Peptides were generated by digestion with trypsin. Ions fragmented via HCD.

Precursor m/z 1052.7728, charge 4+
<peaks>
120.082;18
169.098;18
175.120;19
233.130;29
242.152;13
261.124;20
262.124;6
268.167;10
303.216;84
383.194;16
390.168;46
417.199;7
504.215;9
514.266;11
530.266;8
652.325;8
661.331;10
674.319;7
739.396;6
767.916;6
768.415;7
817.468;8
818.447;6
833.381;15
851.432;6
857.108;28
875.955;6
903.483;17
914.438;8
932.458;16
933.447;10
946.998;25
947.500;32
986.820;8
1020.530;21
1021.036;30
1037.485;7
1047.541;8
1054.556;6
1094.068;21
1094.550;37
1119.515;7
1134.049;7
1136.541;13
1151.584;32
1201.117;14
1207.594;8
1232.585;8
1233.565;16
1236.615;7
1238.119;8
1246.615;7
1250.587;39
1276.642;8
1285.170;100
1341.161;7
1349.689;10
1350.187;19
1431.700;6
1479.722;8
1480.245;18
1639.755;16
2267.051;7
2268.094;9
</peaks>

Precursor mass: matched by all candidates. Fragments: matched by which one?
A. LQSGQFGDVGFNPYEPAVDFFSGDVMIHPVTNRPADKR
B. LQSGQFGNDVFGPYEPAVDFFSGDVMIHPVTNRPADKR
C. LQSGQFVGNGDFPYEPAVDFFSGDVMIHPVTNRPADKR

A, that is, LQSGQFGDVGFNPYEPAVDFFSGDVMIHPVTNRPADKR. Matched b and y ions: 23 for A, 20 for B and 20 for C.

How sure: 99%
Identified fragments: imm F 120.08, int PA 169.10, y1 175.12, int PY-CO 233.13, b2 242.15, int PY 261.12, int PAV 268.17, y2 303.22, int PAVD 383.19, int PYE 390.17, int NPYE 504.22, b5 514.27, int PAVDF 530.27, b6 661.33, y13²⁺ 767.92, y13²⁺ isotope 768.42, y14²⁺ 817.47, b8 833.38, y23³⁺ 857.11, y16²⁺ 903.48, b9-H2O 914.44, b9 932.46, y17²⁺ 947.00, y17²⁺ isotope 947.50, y26³⁺ 986.82, y18²⁺ 1020.53, y18²⁺ isotope 1021.04, y19²⁺ 1094.07, b11-NH3 1119.52, b11 1136.54, y20²⁺ 1151.58, y21²⁺ 1201.12, b12-H2O 1232.59, b12-NH3 1233.57, y22²⁺ 1236.62, b12 1250.59, y23-NH3²⁺ 1276.64, y23²⁺ 1285.17, y24-NH3²⁺ 1341.16, y24²⁺ 1349.69, y24²⁺ isotope 1350.19, y26²⁺ 1479.72, b15 1639.76